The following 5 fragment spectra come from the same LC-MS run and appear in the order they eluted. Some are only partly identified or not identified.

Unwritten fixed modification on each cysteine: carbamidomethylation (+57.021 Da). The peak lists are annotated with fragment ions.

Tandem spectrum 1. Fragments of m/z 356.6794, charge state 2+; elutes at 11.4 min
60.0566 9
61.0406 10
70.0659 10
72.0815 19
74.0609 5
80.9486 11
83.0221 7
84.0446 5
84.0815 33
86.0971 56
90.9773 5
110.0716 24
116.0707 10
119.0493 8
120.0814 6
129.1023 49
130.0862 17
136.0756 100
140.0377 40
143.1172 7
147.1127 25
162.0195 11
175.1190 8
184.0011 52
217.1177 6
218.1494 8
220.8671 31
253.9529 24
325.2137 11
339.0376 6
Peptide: unknown

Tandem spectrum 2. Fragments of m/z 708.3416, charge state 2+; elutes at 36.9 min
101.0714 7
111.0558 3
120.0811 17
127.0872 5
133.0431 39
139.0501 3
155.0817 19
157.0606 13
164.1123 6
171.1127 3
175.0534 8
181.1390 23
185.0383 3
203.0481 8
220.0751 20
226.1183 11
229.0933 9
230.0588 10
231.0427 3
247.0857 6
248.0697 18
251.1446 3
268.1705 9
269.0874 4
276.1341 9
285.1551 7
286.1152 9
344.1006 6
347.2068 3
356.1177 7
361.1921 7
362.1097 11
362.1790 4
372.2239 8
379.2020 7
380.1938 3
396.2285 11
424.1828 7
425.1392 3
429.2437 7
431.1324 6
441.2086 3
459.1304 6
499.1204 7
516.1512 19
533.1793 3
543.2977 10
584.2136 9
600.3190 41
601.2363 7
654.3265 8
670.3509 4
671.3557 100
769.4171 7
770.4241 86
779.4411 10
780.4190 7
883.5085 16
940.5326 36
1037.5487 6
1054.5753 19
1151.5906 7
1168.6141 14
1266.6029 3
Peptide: none found

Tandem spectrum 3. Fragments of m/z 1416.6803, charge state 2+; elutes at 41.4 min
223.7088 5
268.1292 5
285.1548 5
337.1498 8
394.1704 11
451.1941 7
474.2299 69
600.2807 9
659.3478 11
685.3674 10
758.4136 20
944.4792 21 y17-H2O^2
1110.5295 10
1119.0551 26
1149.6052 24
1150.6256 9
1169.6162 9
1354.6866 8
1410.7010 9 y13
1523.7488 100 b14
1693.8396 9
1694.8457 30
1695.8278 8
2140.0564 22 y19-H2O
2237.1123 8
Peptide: M(+15.99)SAGQALDHPWVITM(+15.99)AAGSSMKNLQR
P(correct): 30%
Runners-up: M(+15.99)SAGQALDHPWVITMAAGSSM(+15.99)KNLQR (confidence 30%)

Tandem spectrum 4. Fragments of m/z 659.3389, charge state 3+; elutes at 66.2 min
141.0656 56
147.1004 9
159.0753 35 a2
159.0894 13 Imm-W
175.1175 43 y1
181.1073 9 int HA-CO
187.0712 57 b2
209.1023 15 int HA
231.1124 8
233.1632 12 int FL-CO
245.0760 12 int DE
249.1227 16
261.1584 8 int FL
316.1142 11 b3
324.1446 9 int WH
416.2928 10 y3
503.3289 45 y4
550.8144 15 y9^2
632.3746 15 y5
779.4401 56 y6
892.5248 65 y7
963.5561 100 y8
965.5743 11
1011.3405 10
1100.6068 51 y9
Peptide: ADEFLNWHALFESIKR
P(correct): 99%
Modifications: none | Protein match: Keratinocyte differentiation-associated protein (KRTDAP, P60985)

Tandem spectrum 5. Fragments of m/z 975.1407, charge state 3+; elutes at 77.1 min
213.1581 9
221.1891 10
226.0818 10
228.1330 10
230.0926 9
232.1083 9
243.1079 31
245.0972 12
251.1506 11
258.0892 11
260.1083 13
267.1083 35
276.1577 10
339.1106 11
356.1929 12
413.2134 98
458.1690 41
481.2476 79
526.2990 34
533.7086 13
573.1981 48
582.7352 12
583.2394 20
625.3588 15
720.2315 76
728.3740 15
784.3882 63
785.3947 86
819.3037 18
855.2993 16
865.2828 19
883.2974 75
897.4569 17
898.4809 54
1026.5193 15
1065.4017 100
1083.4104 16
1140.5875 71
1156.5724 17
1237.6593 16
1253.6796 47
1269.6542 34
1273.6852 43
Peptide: no peptide assigned

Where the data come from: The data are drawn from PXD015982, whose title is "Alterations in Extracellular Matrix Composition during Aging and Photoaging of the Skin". The sample was prepared from Homo sapiens. The study examines how intrinsic aging and photoaging change the proteomic composition of the human dermal extracellular matrix. Skin from six donors in two groups (likely young and aged) was sampled at the hip, the inner arm (sun-protected) and the forearm (sun-exposed). Each sample was split into sequential cellular, soluble ECM and insoluble ECM fractions, which were analysed separately. enzyme=trypsin. Measured on LTQ Orbitrap Velos.